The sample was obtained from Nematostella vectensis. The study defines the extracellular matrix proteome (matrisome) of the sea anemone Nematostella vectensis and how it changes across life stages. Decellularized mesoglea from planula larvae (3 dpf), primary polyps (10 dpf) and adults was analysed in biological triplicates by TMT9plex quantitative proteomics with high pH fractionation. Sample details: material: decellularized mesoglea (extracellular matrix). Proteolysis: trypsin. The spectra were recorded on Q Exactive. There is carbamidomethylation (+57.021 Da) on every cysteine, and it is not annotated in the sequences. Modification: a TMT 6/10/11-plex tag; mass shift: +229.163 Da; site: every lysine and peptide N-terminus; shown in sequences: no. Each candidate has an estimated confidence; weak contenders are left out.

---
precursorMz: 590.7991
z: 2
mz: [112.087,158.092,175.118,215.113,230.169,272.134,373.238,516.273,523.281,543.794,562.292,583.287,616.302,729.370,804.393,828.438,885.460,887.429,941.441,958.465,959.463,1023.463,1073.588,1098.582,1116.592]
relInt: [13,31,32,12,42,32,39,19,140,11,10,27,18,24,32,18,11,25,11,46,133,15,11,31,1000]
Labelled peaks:
- 230.169: cleaved tag
- 175.118: y1
- 272.134: y3-NH3
- 804.393: y8
- 158.092: y1-NH3
- 729.370: b5-CH4SO
- 828.438: b6-CH4SO
- 112.087: imm R-NH3
- 215.113: y2-NH3
- 885.460: b7-CH4SO
- 562.292: y6
Peptide call: M(+15.99)NQSSVGGR (90%)
Mods: oxidation on M1
Chemical formula: C43[13C]4H82N15[15N]O17S
Calculated mass: 1179.5869 Da
Explained intensity: 14%
Bond coverage: 3 of 8
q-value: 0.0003
Source protein: RRM domain-containing protein (NEMVEDRAFT_v1g133819, A7SV94)
Precursor neutral mass: 1179.584 Da
Stretches of unproven order: N2-Q3, S4-G8